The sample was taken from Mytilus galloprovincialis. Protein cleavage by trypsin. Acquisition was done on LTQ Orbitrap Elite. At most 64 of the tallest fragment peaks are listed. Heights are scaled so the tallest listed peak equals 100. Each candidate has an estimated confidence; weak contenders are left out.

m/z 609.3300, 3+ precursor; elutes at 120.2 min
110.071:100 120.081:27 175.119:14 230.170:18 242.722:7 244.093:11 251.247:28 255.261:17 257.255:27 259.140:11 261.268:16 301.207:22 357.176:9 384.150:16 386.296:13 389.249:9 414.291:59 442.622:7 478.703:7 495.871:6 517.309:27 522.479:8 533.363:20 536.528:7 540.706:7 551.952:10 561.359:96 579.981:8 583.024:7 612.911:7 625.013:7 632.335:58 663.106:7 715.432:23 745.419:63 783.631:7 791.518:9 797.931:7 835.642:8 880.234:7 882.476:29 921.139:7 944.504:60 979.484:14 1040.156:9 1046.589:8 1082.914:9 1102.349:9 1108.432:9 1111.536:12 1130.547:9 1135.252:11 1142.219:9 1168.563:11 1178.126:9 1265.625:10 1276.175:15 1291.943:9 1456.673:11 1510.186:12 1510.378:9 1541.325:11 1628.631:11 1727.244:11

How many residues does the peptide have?
It has 14 residues.

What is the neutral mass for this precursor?
M = (m/z − 1.00728) × 3 = 1824.968 Da.

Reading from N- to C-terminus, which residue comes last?
It is arginine (R).

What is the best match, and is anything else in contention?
{"[TMT6plex]-ALFPGNDHIDQLTR": 0.99}

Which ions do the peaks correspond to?
imm H 110.071, b3 561.359, y6 745.419, b7 944.504, b2 414.291, y5 632.335, y7 882.476, imm F 120.081, y4 517.309, b5 715.432, b1 301.207, a3 533.363, intact tag 230.170, int. PGND 384.150, y1 175.119, a2 386.296, y2-NH3 259.140, y10 1168.563, int. DQ 244.093, y11 1265.625, y3 389.249, int. IDQ 357.176